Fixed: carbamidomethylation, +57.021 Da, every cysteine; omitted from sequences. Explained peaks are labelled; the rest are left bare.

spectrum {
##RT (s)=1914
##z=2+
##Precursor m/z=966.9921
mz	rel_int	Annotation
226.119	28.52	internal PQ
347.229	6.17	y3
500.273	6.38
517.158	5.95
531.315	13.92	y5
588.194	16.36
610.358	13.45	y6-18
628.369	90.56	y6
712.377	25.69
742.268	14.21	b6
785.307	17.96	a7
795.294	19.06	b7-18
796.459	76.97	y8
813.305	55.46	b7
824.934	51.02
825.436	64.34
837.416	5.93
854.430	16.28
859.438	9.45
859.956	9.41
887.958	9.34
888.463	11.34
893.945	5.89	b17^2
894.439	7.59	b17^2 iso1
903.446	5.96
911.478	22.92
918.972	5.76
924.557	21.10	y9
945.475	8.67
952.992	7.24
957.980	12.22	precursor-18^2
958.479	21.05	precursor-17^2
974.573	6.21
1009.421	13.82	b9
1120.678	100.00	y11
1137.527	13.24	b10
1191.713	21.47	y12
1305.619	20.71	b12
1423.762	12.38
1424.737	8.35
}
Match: (ac)-GCPQPCAPVKPAPPSSLK (0.90)
Chemical formula: C84H137N23O25S2
Precursor error: +5.1 ppm
Intensity explained: 65%
Bond coverage: 8 of 17

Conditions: The biological material was derived from Homo sapiens. Precursors were fragmented using HCD.